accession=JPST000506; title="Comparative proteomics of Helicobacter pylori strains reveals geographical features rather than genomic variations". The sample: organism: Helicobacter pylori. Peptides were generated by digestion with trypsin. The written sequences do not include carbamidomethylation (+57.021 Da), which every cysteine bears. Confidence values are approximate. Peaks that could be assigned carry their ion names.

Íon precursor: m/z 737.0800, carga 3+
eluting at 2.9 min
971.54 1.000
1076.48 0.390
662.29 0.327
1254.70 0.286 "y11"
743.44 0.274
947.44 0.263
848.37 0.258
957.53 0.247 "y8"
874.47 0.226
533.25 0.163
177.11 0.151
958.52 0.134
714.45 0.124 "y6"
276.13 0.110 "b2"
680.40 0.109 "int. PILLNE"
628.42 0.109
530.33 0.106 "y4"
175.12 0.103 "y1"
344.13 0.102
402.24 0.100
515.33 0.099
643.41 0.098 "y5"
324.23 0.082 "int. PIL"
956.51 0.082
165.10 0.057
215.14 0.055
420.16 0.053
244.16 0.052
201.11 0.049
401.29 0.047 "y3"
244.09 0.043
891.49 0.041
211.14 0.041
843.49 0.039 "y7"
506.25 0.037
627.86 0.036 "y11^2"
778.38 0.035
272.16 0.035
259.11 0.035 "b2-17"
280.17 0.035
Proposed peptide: FQPILLNEPSINEALQ(deam)ILR [99%]
Formula: C101H165N25O30
Monoisotopic mass: 2208.2154 Da
Error: +1.2 ppm
Explained intensity: 25%
Bond coverage: 9 of 18
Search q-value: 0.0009
Protein: Chaperone protein ClpB (clpB, P71404)
Neutral mass: 2208.218 Da